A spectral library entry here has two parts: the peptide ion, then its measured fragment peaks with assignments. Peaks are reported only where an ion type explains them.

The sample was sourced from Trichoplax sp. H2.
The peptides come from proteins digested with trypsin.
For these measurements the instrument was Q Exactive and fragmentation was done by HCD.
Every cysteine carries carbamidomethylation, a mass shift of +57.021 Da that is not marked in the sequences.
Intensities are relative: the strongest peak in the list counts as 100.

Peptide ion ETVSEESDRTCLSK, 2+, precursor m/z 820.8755
129.10[40] <y1-18>
130.09[17] <y1-17>
147.11[44] <y1>
203.10[13] <a2>
213.09[69] <b2-18>
216.13[15] <y2-18>
217.08[10] <int(SE)>
231.10[43] <b2>
234.14[81] <y2>
312.15[14] <b3-18>
347.23[7] <y3>
399.19[8] <b4-18>
608.30[8] <y5>
656.30[16] <y11^2>
705.83[13] <y12^2>
756.35[10] <y13^2>
756.86[11] <y13^2 M+1>
764.41[16] <y6>
811.87[100] <prec-18^2>
1095.51[13] <y9>
1294.53[14] <b11>
1311.60[55] <y11>
1379.62[12] <a12>
1407.61[14] <b12>
1494.65[10] <b13>
How sure: very strong, 99%

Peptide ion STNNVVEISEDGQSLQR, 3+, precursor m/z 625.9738
175.12[100] <y1>
189.09[32] <b2>
303.18[23] <y2>
416.26[23] <y3>
503.29[80] <y4>
516.24[31] <b5>
688.37[70] <y6>
803.40[84] <y7>
932.44[22] <y8>
1019.47[61] <y9>
How sure: very strong, 99%

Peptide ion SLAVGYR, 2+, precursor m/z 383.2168
60.05[12] <a1>
72.08[36] <V immonium>
86.10[100] <L/I immonium>
136.08[26] <Y immonium>
158.09[2] <y1-17>
173.13[78] <a2>
175.12[15] <y1>
201.12[29] <b2>
272.16[4] <b3>
338.18[2] <y2>
395.20[13] <y3>
494.27[7] <y4>
565.31[19] <y5>
How sure: very strong, 99%

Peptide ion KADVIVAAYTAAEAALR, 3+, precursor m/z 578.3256
84.04[16] <E-18 immonium>
84.08[43] <K-17 immonium>
86.10[100] <L/I immonium>
102.06[8] <E immonium>
136.08[59] <Y immonium>
175.12[22] <y1>
288.20[8] <y2>
359.24[5] <y3>
430.27[18] <y4>
559.32[5] <y5>
626.38[5] <b6>
630.35[27] <y6>
697.42[6] <b7>
701.39[19] <y7>
768.46[16] <b8>
802.43[7] <y8>
How sure: very strong, 99%

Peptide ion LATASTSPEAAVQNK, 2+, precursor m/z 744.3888
129.10[18] <y1-18>
147.11[11] <y1>
157.13[14] <a2>
173.09[30] <int(AT)>
185.13[69] <b2>
261.16[16] <y2>
268.16[49] <b3-18>
286.18[49] <b3>
339.20[16] <b4-18>
357.22[8] <b4>
371.20[11] <y7-18^2>
372.19[11] <y3-17>
389.22[11] <y3>
428.73[9] <y8^2>
468.24[12] <int(PEAAV)>
488.28[13] <y4>
559.31[8] <y5>
596.30[15] <int(PEAAVQ)>
614.30[9] <b7-18>
856.45[100] <y8>
943.47[47] <y9>
1044.52[37] <y10>
1131.55[50] <y11>
How sure: very strong, 99%

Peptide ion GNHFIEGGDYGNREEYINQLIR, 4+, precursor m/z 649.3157
243.11[7] <int(NQ)>
288.20[25] <y2>
291.12[12] <b3-18>
309.13[26] <b3>
401.29[45] <y3>
456.20[38] <b4>
529.35[38] <y4>
569.28[14] <b5>
626.37[22] <y5-17>
643.39[100] <y5>
744.39[22] <y12-17^2>
752.91[40] <y12^2>
756.47[10] <y6>
829.35[8] <b15-18^2>
829.86[10] <b15-17^2>
834.42[22] <y13^2>
834.93[32] <y13^2 M+1>
838.36[9] <b15^2>
919.89[30] <b16^2>
927.41[11] <b9>
976.44[11] <b17^2>
How sure: very strong, 99%